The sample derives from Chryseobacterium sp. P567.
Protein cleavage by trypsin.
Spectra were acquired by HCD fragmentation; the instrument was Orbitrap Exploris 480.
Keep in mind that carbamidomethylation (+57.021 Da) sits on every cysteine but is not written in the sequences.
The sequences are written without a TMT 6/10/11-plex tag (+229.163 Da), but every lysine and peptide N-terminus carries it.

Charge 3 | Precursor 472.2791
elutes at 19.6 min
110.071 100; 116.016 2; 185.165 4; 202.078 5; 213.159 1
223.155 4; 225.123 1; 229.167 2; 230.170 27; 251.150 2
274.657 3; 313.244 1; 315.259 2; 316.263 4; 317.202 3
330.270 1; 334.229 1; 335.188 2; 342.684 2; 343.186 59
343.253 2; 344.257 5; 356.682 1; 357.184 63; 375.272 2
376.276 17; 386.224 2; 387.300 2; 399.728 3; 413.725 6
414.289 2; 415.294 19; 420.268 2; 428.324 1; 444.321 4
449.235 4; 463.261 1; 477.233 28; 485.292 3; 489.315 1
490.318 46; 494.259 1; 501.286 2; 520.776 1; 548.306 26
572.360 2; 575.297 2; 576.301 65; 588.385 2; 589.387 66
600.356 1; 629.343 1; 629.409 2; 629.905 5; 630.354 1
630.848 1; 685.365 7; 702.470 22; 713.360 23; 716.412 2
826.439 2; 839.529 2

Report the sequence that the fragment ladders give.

With m/z 472.2791 and charge 3+, the precursor has a neutral mass of 1413.815 Da.

y ladder from the C-terminus, baseline water + proton = 19.018:
y1 376.276: +357.258 = K(+229.16)
y2 490.318: +114.042 = N
y3 589.387: +99.069 = V
y4 702.470: +113.083 = L/I
y5 839.529: +137.059 = H
Beyond the last y ion, up to the whole peptide (MH+): 575.29 = a gap, not read here

We read the b series from the N-terminus, starting from a proton (1.007):
b1 317.202: +316.195 = S with the terminal +229.16
b2 477.233: +160.031 = C(+57.02)
b3 576.301: +99.068 = V
b4 713.360: +137.059 = H
b5 826.439: +113.079 = L/I
From the last b ion to the whole peptide (MH+ - H2O): 570.37 = a gap, not read here

The assignment is SCVHIVNK, and calculation gives its mass as 1413.817 Da. Caveat: nothing in these steps tells L from I.

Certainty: confident
Labelled peaks: 110.071 Imm-H, 589.387 y3, 576.301 b3, 357.184 b4(2+), 490.318 y2, 477.233 b2, 230.170 tag ion, 548.306 a3, 713.360 b4, 702.470 y4, 376.276 y1, 685.365 a4, 413.725 b5(2+), 185.165 IV-CO internal, 223.155 HI-CO internal, 449.235 a2, 317.202 b1, 572.360 y3-NH3, 251.150 HI internal, 420.268 y5(2+), 826.439 b5, 839.529 y5, 213.159 IV internal, 463.261 b6(2+)